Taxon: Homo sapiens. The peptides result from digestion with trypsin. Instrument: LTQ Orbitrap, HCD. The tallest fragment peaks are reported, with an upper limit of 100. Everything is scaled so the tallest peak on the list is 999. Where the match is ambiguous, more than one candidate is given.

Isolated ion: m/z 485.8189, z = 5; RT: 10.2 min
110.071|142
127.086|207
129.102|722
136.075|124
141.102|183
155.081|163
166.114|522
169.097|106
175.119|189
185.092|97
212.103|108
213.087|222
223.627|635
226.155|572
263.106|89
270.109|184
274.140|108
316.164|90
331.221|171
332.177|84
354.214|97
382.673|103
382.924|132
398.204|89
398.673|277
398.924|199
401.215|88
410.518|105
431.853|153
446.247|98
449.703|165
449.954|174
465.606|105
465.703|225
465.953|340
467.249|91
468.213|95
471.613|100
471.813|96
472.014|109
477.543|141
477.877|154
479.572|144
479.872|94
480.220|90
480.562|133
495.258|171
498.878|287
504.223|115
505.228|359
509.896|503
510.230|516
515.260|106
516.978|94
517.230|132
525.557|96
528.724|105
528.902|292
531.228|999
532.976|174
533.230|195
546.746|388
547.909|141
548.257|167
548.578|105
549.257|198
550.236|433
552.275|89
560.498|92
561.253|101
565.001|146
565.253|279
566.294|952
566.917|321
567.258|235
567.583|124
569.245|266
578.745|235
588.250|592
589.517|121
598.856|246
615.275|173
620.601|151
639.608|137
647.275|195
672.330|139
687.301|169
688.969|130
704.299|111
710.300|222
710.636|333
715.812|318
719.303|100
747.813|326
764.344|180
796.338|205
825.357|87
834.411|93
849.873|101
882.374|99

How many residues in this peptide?
25 residues in total.

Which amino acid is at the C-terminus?
R, that is, arginine.

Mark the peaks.
y1 +R	175.119
y2 +R	331.221
y2++	166.114
y3 +D	446.247
y3++	223.627
y9++	505.228
y10++ +M(+15.99)	578.745
y11++ +H	647.275
y11+++	431.853
y13++ +GS	719.303
y13+++	479.872
y14++ +G	747.813
y14+++	498.878
y15++ +P	796.338
y15+++	531.228
y16+++ +G	550.236
y17+++ +G	569.245
y18+++ +G	588.250
y19+++ +P	620.601
y20+++ +G	639.608
y22+++ +PD	710.300
y24^5 +PK	471.613
b2 +AP	169.097
b6	566.294
b7++ +P	332.177
b10 +GGG	834.411
y6-NH3++	382.673
y10-CH4SO++	546.746
y11-CH4SO++	615.275
y13-CH4SO++	687.301
y14-CH4SO++	715.812
y15-CH4SO++	764.344
a2	141.102
internal-GP-CO	127.086
internal-GP	155.081
internal-PD-CO	185.092
internal-GPG	212.103
internal-PD	213.087
internal-PK	226.155
internal-PDG	270.109
internal-KPDG	398.204
internal-PKPDG	495.258
imm. H	110.071
imm. Y	136.075
y24^5 13C	471.813
y24^5 13C2	472.014
y22+++ 13C	710.636

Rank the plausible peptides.
APKPDGPGGGPGGSHM(+15.99)GGNYGDDRR
Match confidence: 99%
Close rivals: none